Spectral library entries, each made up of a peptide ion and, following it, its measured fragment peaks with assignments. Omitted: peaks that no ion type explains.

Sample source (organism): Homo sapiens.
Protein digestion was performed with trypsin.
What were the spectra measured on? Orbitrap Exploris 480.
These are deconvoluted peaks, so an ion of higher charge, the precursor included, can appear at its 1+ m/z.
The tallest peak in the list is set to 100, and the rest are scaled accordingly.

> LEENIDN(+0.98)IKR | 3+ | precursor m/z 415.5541
158.092	5	y1-NH3
175.119	48	y1
200.139	17	y3-NH3++
208.652	13	y3++
215.139	74	a2
216.098	2	internal EN-CO
226.082	15	internal EN-H2O
228.134	4	internal NI
231.098	19	internal EE-CO
241.082	17	internal EE-H2O
243.134	31	b2
244.093	20	internal EN
259.093	6	internal EE
266.166	4	y4++
286.187	3	y2-NH3
303.214	20	y2
314.676	2	y5-H2O++
323.680	5	y5++
355.125	19	internal EEN-H2O
357.177	2	internal ENI
372.177	3	b3
373.136	6	internal EEN
380.221	9	y6++
437.243	10	y7++
468.208	4	b4-H2O
486.220	2	b4
492.759	41	y8-H2O++
501.764	29	y8++
513.312	3	y4-H2O
531.325	41	y4
557.280	30	y9-H2O++
566.286	28	y9++
628.343	13	y5-H2O
629.330	4	y5-NH3
646.352	100	y5
742.409	39	y6-NH3
759.435	21	y6
856.457	7	y7-NH3
873.475	17	y7
Conf.: confident

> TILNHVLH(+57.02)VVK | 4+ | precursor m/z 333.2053
147.113	27	y1
187.144	100	a2
199.180	6	internal IL-CO
209.139	5	internal HV-CO
215.139	5	b2
227.175	2	internal IL
228.134	4	internal LN
237.134	4	internal HV
246.181	10	y2
252.109	11	internal NH
266.160	4	internal H(+57.02)V-CO
270.169	4	y4++
294.156	4	internal H(+57.02)V
296.852	11	y7+++
308.172	6	internal LH(+57.02)
326.711	4	y5++
329.191	5	b8+++
334.866	12	y8+++
345.249	3	y3
351.177	5	internal NHV
365.193	6	internal LNH
372.561	39	y9+++
376.245	5	y6++
393.223	3	internal H(+57.02)VV
407.240	14	internal VLH(+57.02)
410.255	3	y10+++
444.774	24	y7++
464.262	5	internal LNHV
484.279	4	b8-H2O++
484.774	3	b8-NH3++
493.283	5	b8++
501.797	14	y8++
506.308	10	internal VLH(+57.02)V
539.330	5	y4
544.297	3	internal HVLH(+57.02)
549.821	2	y9-NH3++
550.326	2	y9-NH3++ iso1
558.339	8	y9++
558.840	8	y9++ iso1
652.413	12	y5
751.481	12	y6
888.545	1	y7
Conf.: fairly confident